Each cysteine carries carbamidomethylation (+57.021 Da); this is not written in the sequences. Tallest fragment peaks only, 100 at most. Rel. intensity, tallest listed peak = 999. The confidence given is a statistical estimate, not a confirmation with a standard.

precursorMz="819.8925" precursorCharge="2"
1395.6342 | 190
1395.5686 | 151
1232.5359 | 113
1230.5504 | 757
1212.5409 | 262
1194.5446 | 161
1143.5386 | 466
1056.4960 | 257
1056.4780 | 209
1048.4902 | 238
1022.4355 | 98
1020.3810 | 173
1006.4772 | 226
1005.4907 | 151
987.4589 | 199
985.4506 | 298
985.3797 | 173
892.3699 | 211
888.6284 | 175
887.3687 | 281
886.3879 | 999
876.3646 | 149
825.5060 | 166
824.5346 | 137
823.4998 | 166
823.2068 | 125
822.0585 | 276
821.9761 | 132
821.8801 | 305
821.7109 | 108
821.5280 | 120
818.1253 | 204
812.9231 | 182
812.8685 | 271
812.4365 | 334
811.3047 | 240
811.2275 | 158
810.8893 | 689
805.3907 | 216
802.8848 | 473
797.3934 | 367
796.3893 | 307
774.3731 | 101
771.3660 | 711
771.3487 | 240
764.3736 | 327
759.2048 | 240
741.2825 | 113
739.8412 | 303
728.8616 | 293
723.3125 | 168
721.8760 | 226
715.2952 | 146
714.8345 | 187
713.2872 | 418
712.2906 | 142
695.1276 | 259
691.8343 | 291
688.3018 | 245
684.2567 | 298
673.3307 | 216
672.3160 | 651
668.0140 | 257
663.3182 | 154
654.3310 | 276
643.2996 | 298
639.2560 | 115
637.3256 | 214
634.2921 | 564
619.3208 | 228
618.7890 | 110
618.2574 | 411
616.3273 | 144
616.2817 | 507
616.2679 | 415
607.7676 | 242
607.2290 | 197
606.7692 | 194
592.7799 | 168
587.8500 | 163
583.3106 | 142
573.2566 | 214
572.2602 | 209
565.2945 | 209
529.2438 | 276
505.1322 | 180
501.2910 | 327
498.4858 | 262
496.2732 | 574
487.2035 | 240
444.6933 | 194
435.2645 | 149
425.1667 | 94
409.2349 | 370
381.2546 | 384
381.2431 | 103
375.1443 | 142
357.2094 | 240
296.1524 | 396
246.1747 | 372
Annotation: 246.1747 = y2; 634.2921 = y6; 771.3660 = y7; 886.3879 = y8; 985.4506 = y9; 1056.4960 = y10; 1143.5386 = y11; 572.2602 = y11++; 1230.5504 = y12; 672.3160 = y13++; 728.8616 = y14++; 764.3736 = y15++; 296.1524 = b3; 409.2349 = b4; 496.2732 = b5; 583.3106 = b6; 654.3310 = b7; 1005.4907 = b10; 357.2094 = y3-H2O; 616.2817 = y6-H2O; 1212.5409 = y12-H2O; 606.7692 = y12-H2O++; 663.3182 = y13-H2O++; 565.2945 = b6-H2O; 688.3018 = b14-H2O++; 810.8893 = precursor-H2O++
Likeliest peptide: [Glu->pyro-Glu]-EALLSSAVDHGSDEVK
Confidence in the match: high, 90%
Other contenders: nothing close
Modifications: cyclisation to pyroglutamate on the N-terminus; Monoisotopic mass: 1637.7897 Da; Mass error: -11.7 ppm; Share of listed intensity explained: 39%; Measured neutral mass: 1637.770 Da

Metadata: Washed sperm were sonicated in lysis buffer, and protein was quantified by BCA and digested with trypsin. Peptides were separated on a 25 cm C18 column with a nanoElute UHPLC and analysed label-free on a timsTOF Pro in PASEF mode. Experimental condition: organism: Macaca fascicularis; material: sperm. The digesting enzyme was trypsin. The spectra were recorded on timsTOF Pro.